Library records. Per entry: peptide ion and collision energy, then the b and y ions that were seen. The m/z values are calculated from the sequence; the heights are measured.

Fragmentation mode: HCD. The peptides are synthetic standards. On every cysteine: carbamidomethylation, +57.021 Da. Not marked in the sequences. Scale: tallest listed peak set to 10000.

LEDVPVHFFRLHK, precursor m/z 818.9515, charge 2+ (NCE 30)
{147.113, 756} <y1>;
{243.134, 2026} <b2>;
{284.172, 878} <y2>;
{358.161, 10000} <b3>;
{397.256, 704} <y3>;
{457.229, 743} <b4>;
{492.780, 2937} <y7(2+)>;
{553.357, 712} <y4>;
{590.841, 9468} <y9(2+)>;
{640.375, 4255} <y10(2+)>;
{697.888, 1009} <y11(2+)>;
{700.425, 1782} <y5>;
{745.899, 1104} <b12(2+)>;
{762.410, 886} <y12(2+)>;
{790.409, 759} <b7>;
{847.494, 2903} <y6>;
{984.553, 2969} <y7>;
{1083.621, 878} <y8>;
{1180.674, 9180} <y9>

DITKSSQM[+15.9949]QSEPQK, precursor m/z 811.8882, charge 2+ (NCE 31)
{147.113, 906} <y1>;
{229.118, 2321} <b2>;
{330.166, 1782} <b3>;
{372.224, 10000} <y3>;
{458.261, 653} <b4>;
{545.293, 993} <b5>;
{588.299, 775} <y5>;
{647.309, 2629} <y11(2+)>;
{697.833, 3860} <y12(2+)>;
{1078.483, 2000} <y9>;
{1165.515, 4722} <y10>;
{1251.552, 2620} <b11>;
{1293.610, 972} <y11>

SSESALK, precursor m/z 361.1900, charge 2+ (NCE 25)
{147.113, 3848} <y1>;
{175.071, 4277} <b2>;
{260.197, 1647} <y2>;
{304.114, 264} <b3>;
{317.674, 829} <y6(2+)>;
{331.234, 897} <y3>;
{391.146, 42} <b4>;
{418.266, 5713} <y4>;
{462.183, 622} <b5>;
{547.309, 10000} <y5>;
{575.267, 194} <b6>;
{634.341, 5771} <y6>

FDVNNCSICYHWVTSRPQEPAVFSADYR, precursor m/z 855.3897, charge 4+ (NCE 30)
{175.119, 678} <y1>;
{263.103, 4683} <b2>;
{338.182, 10000} <y2>;
{362.171, 574} <b3>;
{453.209, 126} <y3>;
{476.214, 272} <b4>;
{513.256, 169} <y9(2+)>;
{524.246, 192} <y4>;
{590.257, 205} <b5>;
{611.278, 328} <y5>;
{690.333, 92} <y12(2+)>;
{716.020, 318} <y18(3+)>;
{758.347, 602} <y6>;
{768.384, 336} <y13(2+)>;
{770.375, 213} <y19(3+)>;
{811.900, 453} <y14(2+)>;
{823.718, 518} <y20(3+)>;
{857.415, 307} <y7>;
{861.413, 524} <y21(3+)>;
{862.424, 2043} <y15(2+)>;
{890.424, 657} <y22(3+)>;
{911.958, 1987} <y16(2+)>;
{928.452, 92} <y8>;
{943.767, 833} <y23(3+)>;
{981.782, 562} <y24(3+)>;
{989.450, 99} <b25(3+)>;
{1004.997, 2903} <y17(2+)>;
{1019.796, 428} <y25(3+)>;
{1020.446, 1708} <b16(2+)>;
{1025.505, 1105} <y9>;
{1052.819, 156} <y26(3+)>;
{1073.527, 1714} <y18(2+)>;
{1154.548, 109} <y10>;
{1155.059, 747} <y19(2+)>;
{1235.074, 1354} <y20(2+)>;
{1291.616, 408} <y21(2+)>;
{1335.132, 471} <y22(2+)>;
{1379.659, 361} <y12>

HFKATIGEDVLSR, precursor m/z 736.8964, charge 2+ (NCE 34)
{175.119, 2153} <y1>;
{262.151, 351} <y2>;
{285.135, 10000} <b2>;
{413.230, 608} <b3>;
{474.303, 3203} <y4>;
{484.267, 407} <b4>;
{500.248, 334} <b9(2+)>;
{585.314, 348} <b5>;
{589.330, 948} <y5>;
{594.833, 1235} <y11(2+)>;
{668.367, 583} <y12(2+)>;
{698.398, 301} <b6>;
{718.373, 449} <y6>;
{775.394, 3286} <y7>;
{888.479, 1909} <y8>;
{989.526, 3779} <y9>;
{999.489, 245} <b9>;
{1060.563, 6455} <y10>;
{1098.558, 93} <b10>;
{1188.658, 8120} <y11>;
{1335.727, 2039} <y12>

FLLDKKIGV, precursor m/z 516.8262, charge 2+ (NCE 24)
{118.086, 123} <y1>;
{175.108, 1019} <y2>;
{261.160, 5850} <b2>;
{288.192, 399} <y3>;
{374.244, 738} <b3>;
{386.750, 4900} <y7(2+)>;
{416.287, 672} <y4>;
{429.776, 759} <b7(2+)>;
{443.292, 3191} <y8(2+)>;
{458.287, 637} <b8(2+)>;
{489.271, 932} <b4>;
{544.382, 1643} <y5>;
{617.366, 213} <b5>;
{659.409, 3474} <y6>;
{745.461, 946} <b6>;
{772.493, 10000} <y7>;
{858.545, 1202} <b7>;
{885.577, 343} <y8>

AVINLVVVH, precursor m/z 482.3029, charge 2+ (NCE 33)
{156.077, 10000} <y1>;
{171.113, 3020} <b2>;
{255.145, 3062} <y2>;
{284.197, 408} <b3>;
{354.214, 2251} <y3>;
{398.240, 309} <b4>;
{453.282, 1781} <y4>;
{566.366, 1581} <y5>;
{680.409, 2766} <y6>;
{793.493, 1509} <y7>

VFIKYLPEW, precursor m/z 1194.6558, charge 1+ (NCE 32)
{247.144, 8262} <b2>;
{360.228, 3838} <b3>;
{431.193, 2681} <y3>;
{488.323, 2903} <b4>;
{544.277, 990} <y4>;
{651.386, 10000} <b5>;
{764.471, 8750} <b6>;
{835.435, 945} <y6>

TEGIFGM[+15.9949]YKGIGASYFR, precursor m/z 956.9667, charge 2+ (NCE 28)
{175.119, 1642} <y1>;
{231.098, 1768} <b2>;
{288.119, 5479} <b3>;
{401.203, 2485} <b4>;
{485.251, 516} <y3>;
{548.271, 609} <b5>;
{572.283, 1296} <y4>;
{605.293, 406} <b6>;
{643.320, 484} <y5>;
{683.335, 2500} <y12(2+)>;
{700.341, 5342} <y6>;
{752.328, 660} <b7>;
{756.869, 4236} <y13(2+)>;
{813.411, 3167} <y14(2+)>;
{813.425, 3167} <y7>;
{841.922, 6411} <y15(2+)>;
{870.447, 10000} <y8>;
{906.443, 508} <y16(2+)>;
{915.392, 538} <b8>;
{998.542, 3406} <y9>;
{1161.605, 3125} <y10>;
{1213.592, 1333} <b11>;
{1365.662, 1863} <y12>;
{1512.730, 1239} <y13>

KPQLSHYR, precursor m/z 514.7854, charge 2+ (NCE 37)
{175.119, 10000} <y1>;
{226.155, 384} <b2>;
{338.182, 496} <y2>;
{450.738, 2902} <y7(2+)>;
{562.273, 2923} <y4>;
{675.357, 3748} <y5>;
{803.416, 4361} <y6>;
{900.469, 7315} <y7>

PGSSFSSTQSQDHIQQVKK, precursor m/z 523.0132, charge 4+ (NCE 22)
{147.113, 246} <y1>;
{155.081, 140} <b2>;
{242.114, 242} <b3>;
{329.146, 607} <b4>;
{404.223, 339} <y10(3+)>;
{440.772, 191} <y7(2+)>;
{446.909, 1248} <y11(3+)>;
{476.214, 2410} <b5>;
{480.592, 3625} <y12(3+)>;
{509.602, 2019} <y13(3+)>;
{538.613, 1088} <y14(3+)>;
{562.315, 1361} <y9(2+)>;
{563.246, 1740} <b6>;
{605.831, 10000} <y10(2+)>;
{645.657, 189} <y17(3+)>;
{650.278, 1254} <b7>;
{664.664, 460} <y18(3+)>;
{669.860, 8354} <y11(2+)>;
{720.384, 4290} <y12(2+)>;
{751.326, 309} <b8>;
{763.900, 2812} <y13(2+)>;
{807.416, 918} <y14(2+)>

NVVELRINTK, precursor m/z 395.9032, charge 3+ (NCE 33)
{147.113, 4216} <y1>;
{214.119, 1203} <b2>;
{248.160, 2123} <y2>;
{316.198, 1040} <y5(2+)>;
{362.203, 607} <y3>;
{372.740, 5288} <y6(2+)>;
{437.261, 10000} <y7(2+)>;
{475.287, 4392} <y4>;
{486.795, 7764} <y8(2+)>;
{536.330, 331} <y9(2+)>;
{555.314, 364} <b5>;
{631.389, 944} <y5>;
{744.473, 3408} <y6>;
{873.515, 4861} <y7>;
{972.584, 457} <y8>

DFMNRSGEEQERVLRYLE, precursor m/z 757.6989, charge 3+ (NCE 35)
{148.060, 7514} <y1>;
{261.145, 2547} <y2>;
{263.103, 8849} <b2>;
{474.785, 5538} <y7(2+)>;
{539.306, 735} <y8(2+)>;
{580.309, 2308} <y4>;
{603.336, 10000} <y9(2+)>;
{664.287, 1447} <b5>;
{667.857, 7099} <y10(2+)>;
{693.393, 2521} <y5>;
{732.378, 1111} <y11(2+)>;
{740.318, 2877} <b12(2+)>;
{760.889, 3851} <y12(2+)>;
{789.852, 1067} <b13(2+)>;
{792.461, 2995} <y6>;
{804.405, 8991} <y13(2+)>;
{846.394, 1777} <b14(2+)>;
{937.383, 3542} <b8>;
{1066.426, 1751} <b9>